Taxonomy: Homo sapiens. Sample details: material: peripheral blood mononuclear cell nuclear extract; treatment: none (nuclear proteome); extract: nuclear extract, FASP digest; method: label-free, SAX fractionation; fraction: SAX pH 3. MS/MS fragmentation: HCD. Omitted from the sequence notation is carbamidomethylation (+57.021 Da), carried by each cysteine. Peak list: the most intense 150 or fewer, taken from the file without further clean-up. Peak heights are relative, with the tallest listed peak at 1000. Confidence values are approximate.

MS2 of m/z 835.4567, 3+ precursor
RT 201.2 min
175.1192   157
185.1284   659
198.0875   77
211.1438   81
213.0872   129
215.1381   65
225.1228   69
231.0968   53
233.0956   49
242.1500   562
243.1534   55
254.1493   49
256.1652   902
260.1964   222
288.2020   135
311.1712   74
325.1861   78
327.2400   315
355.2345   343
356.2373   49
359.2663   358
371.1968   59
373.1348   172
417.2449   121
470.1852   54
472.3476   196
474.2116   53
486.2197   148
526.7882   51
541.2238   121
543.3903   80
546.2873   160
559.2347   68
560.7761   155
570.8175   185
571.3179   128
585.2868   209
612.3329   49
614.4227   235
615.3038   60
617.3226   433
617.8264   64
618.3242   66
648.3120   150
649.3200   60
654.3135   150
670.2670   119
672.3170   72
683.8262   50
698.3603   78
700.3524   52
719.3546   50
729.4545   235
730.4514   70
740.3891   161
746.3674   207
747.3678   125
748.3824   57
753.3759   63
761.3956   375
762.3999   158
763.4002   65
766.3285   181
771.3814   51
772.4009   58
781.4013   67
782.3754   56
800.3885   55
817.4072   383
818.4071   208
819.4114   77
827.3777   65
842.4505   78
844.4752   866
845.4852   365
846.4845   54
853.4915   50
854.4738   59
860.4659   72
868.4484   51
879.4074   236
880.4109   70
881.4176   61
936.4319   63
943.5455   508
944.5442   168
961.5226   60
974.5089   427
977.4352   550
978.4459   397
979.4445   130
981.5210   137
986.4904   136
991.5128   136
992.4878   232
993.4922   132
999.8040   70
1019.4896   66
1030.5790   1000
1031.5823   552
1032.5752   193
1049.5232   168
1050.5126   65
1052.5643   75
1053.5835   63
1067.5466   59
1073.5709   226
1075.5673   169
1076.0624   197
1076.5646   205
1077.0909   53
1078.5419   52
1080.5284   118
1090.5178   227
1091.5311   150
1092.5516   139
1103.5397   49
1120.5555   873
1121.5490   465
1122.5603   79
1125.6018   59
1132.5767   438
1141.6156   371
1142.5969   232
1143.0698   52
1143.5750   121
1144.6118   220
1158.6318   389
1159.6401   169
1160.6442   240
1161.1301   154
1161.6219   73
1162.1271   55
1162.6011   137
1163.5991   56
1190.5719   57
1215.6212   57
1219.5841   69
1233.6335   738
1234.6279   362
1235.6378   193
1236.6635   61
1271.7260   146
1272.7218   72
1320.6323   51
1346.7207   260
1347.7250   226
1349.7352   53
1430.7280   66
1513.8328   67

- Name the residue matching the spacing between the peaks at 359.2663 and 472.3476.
  The observed gap, 113.0813, agrees with the residue mass of leucine or isoleucine (L/I), 113.0841.

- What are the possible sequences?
  LAAVTEDKYEILQSVDDAAIVIK
Assignment confidence: confident, 99%

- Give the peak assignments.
  m/z 260.1964: y2
m/z 359.2663: y3
m/z 472.3476: y4
m/z 543.3903: y5
m/z 614.4227: y6
m/z 729.4545: y7
m/z 844.4752: y8
m/z 943.5455: y9
m/z 1030.5790: y10
m/z 1158.6318: y11
m/z 1271.7260: y12
m/z 1513.8328: y14
m/z 1075.5673: y19²⁺
m/z 185.1284: b2
m/z 256.1652: b3
m/z 355.2345: b4
m/z 700.3524: b7
m/z 991.5128: b9
m/z 1120.5555: b10
m/z 560.7761: b10²⁺
m/z 1233.6335: b11
m/z 617.3226: b11²⁺
m/z 1346.7207: b12
m/z 781.4013: b14²⁺
m/z 1141.6156: y11-NH3
m/z 570.8175: y11-H2O²⁺
m/z 1103.5397: b10-NH3
m/z 1215.6212: b11-H2O
m/z 772.4009: b14-H2O²⁺
m/z 327.2400: a4
m/z 1092.5516: a10
m/z 213.0872: int. TE-H2O
m/z 231.0968: int. TE
m/z 242.1500: int. LQ
m/z 373.1348: int. DDAA
m/z 243.1534: int. LQ+i
m/z 356.2373: b4+i
m/z 571.3179: y11-H2O²⁺+i
m/z 617.8264: b11²⁺+i
m/z 618.3242: b11²⁺+2i
m/z 730.4514: y7+i
m/z 845.4852: y8+i
m/z 846.4845: y8+2i
m/z 944.5442: y9+i
m/z 1031.5823: y10+i
m/z 1076.0624: y19²⁺+i
m/z 1076.5646: y19²⁺+2i
m/z 1121.5490: b10+i
m/z 1122.5603: b10+2i
m/z 1159.6401: y11+i
m/z 1160.6442: y11+2i
m/z 1234.6279: b11+i
m/z 1235.6378: b11+2i
m/z 1272.7218: y12+i
m/z 1347.7250: b12+i

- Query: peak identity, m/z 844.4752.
  That peak, m/z 844.4752, is y8: the last 8 residues (DDAAIVIK), charge 1+.